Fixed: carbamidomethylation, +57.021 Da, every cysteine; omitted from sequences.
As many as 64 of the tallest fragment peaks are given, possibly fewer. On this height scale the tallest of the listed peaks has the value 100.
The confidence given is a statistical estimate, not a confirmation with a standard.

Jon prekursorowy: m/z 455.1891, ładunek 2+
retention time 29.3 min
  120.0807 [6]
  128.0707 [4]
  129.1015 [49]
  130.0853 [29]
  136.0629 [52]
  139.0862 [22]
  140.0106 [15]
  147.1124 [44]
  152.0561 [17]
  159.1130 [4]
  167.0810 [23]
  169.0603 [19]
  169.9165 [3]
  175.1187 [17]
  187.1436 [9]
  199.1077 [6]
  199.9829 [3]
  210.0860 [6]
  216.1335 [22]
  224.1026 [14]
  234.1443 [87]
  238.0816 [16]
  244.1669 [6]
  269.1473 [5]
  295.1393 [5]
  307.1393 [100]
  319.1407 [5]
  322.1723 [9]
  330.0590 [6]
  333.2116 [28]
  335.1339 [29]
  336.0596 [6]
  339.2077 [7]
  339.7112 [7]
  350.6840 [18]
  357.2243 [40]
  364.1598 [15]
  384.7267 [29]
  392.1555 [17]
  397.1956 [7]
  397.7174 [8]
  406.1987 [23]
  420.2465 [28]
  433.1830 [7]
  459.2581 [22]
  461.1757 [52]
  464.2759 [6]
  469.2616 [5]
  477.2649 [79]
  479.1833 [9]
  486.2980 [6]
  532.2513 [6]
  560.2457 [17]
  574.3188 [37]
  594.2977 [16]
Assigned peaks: 147.1124 y1 +K, 234.1443 y2 +S, 333.2116 y3 +V, 420.2465 y4 +S, 477.2649 y5 +G, 574.3188 y6 +P, 169.0603 b2 +(pyro)-QG, 336.0596 b3 +S(ph), 129.1015 y1-H2O, 130.0853 y1-NH3, 216.1335 y2-H2O, 459.2581 y5-H2O, 322.1723 y7-H3PO4²⁺, 350.6840 y8-H3PO4²⁺, 238.0816 b3-H3PO4, 335.1339 b4-H3PO4, 392.1555 b5-H3PO4, 479.1833 b6-H3PO4, 406.1987 precursor-H3PO4²⁺
Likeliest peptide: (pyro)-QGS(ph)PGSVSK (99%)
Modified residues: cyclisation to pyroglutamate on the N-terminus and phosphorylation on S3
Elemental formula: C34H57N10O17P
Precursor error: -0.5 ppm
Backbone bonds with an ion: 7 of 8
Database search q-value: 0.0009
Protein match: Insulin-like growth factor 2 mRNA-binding protein 3 (IGF2BP3, O00425)
Species: Homo sapiens
Precursor neutral mass: 908.364 Da
Order not fixed by the main ion series: Q1-G2

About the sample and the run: Sample origin: Homo sapiens. Conditions of this sample: material: cancer cell line. The protease here was trypsin. MS used: Q Exactive Plus.